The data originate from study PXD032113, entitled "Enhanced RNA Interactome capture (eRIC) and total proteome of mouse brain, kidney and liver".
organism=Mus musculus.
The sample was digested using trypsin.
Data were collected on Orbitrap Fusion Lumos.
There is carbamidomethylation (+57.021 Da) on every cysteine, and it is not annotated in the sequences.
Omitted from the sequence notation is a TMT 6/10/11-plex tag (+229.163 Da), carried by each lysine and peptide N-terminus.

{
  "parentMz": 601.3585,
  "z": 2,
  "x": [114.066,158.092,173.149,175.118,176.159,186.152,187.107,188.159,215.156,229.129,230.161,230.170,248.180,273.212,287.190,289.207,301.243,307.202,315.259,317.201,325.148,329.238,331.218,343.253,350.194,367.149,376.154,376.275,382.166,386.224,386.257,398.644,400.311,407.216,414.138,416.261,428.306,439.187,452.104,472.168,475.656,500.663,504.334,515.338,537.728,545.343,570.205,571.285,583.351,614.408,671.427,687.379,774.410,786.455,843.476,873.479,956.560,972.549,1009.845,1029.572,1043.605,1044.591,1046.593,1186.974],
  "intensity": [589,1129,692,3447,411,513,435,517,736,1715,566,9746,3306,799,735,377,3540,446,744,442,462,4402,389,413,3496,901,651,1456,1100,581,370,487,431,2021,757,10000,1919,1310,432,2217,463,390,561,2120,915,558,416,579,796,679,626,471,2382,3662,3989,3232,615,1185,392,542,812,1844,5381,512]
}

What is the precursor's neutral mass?
From (m/z − 1.00728) × 2 we get 1200.702 Da.

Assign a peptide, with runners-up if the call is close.
VVSVGDGIAR [99%]

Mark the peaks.
y1 = 175.118, y4 = 416.261, y7 = 687.379, y8 = 774.410, y9 = 873.479, b1 = 329.238, b2 = 428.306, b3 = 515.338, b4 = 614.408, b5 = 671.427, b6 = 786.455, b7 = 843.476, b8 = 956.560, y1-NH3 = 158.092, y2-NH3 = 229.129, y6-NH3 = 571.285, a1 = 301.243, a2 = 400.311, internal-VS = 187.107, tag ion = 230.170